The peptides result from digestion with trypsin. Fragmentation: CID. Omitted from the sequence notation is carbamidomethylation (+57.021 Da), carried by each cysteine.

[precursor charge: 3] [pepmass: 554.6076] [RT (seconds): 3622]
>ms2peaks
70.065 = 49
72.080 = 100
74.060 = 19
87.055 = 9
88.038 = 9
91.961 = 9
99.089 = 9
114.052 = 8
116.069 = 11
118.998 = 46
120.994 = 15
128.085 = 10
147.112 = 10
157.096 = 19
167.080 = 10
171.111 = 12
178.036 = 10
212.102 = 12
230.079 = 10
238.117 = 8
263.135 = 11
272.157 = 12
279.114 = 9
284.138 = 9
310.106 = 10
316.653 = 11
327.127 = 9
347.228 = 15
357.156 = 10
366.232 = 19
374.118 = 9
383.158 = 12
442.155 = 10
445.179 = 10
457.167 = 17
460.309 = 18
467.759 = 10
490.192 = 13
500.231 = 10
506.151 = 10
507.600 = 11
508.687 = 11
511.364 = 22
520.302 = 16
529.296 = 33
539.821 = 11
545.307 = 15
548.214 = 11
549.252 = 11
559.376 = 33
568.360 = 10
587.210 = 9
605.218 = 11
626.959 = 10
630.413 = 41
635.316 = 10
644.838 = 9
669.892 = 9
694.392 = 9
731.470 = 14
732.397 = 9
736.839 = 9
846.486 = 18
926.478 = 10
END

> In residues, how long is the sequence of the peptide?
It has 16 residues.

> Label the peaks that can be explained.
* 70.065 = imm P
* 72.080 = imm V
* 74.060 = y1++
* 87.055 = imm N
* 88.038 = imm D
* 147.112 = y1
* 157.096 = b2
* 171.111 = internal AV
* 212.102 = internal PN
* 272.157 = internal TAV
* 327.127 = internal DPN
* 347.228 = y3
* 357.156 = b4-H2O
* 366.232 = y7++
* 442.155 = internal DDPN
* 460.309 = y4
* 490.192 = b5
* 529.296 = y10++
* 559.376 = y5
* 587.210 = b6-H2O
* 605.218 = b6
* 630.413 = y6
* 635.316 = y12-H2O++
* 731.470 = y7
* 846.486 = y8

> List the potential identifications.
* VGSMDDPNDTAVLSIK (99%)

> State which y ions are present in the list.
y1, y3, y4, y5, y6, y7, y8 and y10.

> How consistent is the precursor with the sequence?
+1.9 ppm, based on a calculated m/z of 554.6065.

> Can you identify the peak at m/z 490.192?
The signal at m/z 490.192 corresponds to b5, namely the first 5 residues (VGSMD), charge 1+.

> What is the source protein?
LysR family transcriptional regulator (HFX_0214, I3R145), residues 138 to 153.